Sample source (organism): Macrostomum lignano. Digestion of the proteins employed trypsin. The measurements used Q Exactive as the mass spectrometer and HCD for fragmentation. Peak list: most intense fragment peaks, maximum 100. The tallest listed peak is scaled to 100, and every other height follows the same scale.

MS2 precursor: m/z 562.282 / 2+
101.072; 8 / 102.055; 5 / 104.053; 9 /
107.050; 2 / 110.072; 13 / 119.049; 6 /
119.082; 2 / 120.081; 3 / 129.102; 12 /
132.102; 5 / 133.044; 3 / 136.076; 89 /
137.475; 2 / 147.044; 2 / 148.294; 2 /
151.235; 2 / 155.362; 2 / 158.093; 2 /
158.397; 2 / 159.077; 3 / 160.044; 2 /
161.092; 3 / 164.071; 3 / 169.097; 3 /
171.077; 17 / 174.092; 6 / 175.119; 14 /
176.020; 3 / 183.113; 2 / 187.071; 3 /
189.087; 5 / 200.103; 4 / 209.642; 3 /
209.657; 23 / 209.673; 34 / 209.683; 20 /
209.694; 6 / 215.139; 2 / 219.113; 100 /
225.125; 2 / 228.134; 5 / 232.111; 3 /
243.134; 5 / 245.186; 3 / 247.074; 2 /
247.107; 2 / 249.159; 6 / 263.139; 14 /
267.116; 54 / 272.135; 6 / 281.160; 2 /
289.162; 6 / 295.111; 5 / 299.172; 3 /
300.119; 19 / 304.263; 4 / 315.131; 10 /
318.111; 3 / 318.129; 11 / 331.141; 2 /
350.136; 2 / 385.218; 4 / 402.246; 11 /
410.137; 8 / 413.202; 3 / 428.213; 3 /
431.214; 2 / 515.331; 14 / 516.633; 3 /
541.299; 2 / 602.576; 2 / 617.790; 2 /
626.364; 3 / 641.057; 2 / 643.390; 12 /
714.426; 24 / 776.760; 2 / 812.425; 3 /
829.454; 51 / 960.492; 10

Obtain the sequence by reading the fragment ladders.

With m/z 562.282 and charge 2+, the precursor has a neutral mass of 1122.549 Da.

The y series is read from the C-terminus and starts from water plus a proton (19.018):
y1 175.119: +156.101 = R
y2 289.162: +114.043 = N
y3 402.246: +113.084 = L/I
y4 515.331: +113.085 = L/I
y5 643.390: +128.059 = Q
y6 714.426: +71.036 = A
y7 829.454: +115.028 = D
y8 960.492: +131.038 = M
Delta (MH+ - last y): 163.06 = Y

From a start of one proton (1.007), the b ions read from the N-terminal end:
b2 295.111: +294.104 = a gap that may be F + M(+15.99), or M + Y (this step gives no order)
b3 410.137: +115.026 = D

The match is the peptide YMDAQLLNR. Its calculated mass is 1122.549 Da. Telling L from I takes more than these masses.

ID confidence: almost certain
Fragment assignments: 136.08 Y immonium; 267.12 a2; 829.45 y7; 714.43 y6; 175.12 y1; 515.33 y4; 643.39 y5; 402.25 y3; 960.49 y8; 315.13 int(DAQ); 104.05 M immonium; 101.07 Q immonium; 410.14 b3; 289.16 y2; 272.14 y2-NH3; 228.13 int(LN); 295.11 b2; 200.10 int(AQ); 385.22 y3-NH3; 428.21 int(DAQL); 812.43 y7-NH3; 318.11 int(MDA); 159.08 int(DA-CO); 626.36 y5-NH3; 187.07 int(DA); 158.09 y1-NH3; 247.07 int(MD)